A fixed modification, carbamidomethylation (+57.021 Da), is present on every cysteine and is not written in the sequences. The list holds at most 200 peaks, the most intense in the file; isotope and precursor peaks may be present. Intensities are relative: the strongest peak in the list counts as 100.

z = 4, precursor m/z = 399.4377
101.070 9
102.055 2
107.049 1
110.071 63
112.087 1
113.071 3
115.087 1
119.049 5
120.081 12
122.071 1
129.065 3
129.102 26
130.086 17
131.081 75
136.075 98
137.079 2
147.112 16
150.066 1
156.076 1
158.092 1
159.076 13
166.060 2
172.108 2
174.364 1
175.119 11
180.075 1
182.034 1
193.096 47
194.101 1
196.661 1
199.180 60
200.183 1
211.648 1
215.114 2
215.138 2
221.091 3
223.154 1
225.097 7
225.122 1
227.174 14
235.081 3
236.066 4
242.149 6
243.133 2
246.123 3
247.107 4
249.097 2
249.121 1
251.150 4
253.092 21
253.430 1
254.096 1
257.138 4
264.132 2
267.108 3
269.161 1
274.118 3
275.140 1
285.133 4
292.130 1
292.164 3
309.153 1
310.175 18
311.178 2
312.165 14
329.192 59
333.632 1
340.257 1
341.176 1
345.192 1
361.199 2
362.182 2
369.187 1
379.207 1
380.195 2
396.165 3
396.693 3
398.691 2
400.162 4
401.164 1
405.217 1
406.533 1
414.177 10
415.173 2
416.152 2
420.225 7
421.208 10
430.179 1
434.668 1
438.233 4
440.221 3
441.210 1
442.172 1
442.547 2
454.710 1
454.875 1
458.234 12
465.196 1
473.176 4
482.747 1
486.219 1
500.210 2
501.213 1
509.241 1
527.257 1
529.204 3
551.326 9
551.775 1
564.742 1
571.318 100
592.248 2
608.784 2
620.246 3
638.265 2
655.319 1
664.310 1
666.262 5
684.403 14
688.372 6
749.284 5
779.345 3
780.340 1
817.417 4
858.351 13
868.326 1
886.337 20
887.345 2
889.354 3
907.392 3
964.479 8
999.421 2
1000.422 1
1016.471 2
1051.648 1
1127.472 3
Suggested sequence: SAGYDHFEHLQYK [0.99]
Modified residues: none; Calculated monoisotopic mass: 1593.7212 Da; Precursor mass error: +0.3 ppm; Backbone bonds with an ion: 8 of 12; Protein match: D-isomer specific 2-hydroxyacid dehydrogenase NAD-binding domain-containing protein (HMPREF9195_01354, A0AA87NUD9); Observed mass: 1593.722 Da
What each peak is:
- imm. Q, 101.070
- imm. E, 102.055
- imm. H, 110.071
- imm. F, 120.081
- y1-H2O, 129.102
- y1-NH3, 130.086
- a2, 131.081
- imm. Y, 136.075
- imm. Y M+1, 137.079
- y1, 147.112
- b2, 159.076
- internal AGY, 292.130
- y2-H2O, 292.164
- y2, 310.175
- y2 M+1, 311.178
- internal HLQ, 379.207
- internal HFE-H2O, 396.165
- internal DHF, 400.162
- internal DHF M+1, 401.164
- internal HFE, 414.177
- internal YDH, 416.152
- y3-H2O, 420.225
- y3-NH3, 421.208
- y3, 438.233
- internal GYDH, 473.176
- y7²⁺, 482.747
- internal FEHL, 527.257
- internal DHFE, 529.204
- y9²⁺, 608.784
- y5, 688.372
- y6, 817.417
- y7, 964.479
Likely also present: IILEPGR [z=2] - y1 175.119, b2 227.174, y3 329.192, b3 340.257, y4 458.234, y5 571.318, y6 684.403

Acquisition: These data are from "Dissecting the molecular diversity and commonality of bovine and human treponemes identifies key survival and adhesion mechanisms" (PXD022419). Sample conditions: material: cell pellet. Enzyme: trypsin. Measurements were performed with Q Exactive as the instrument.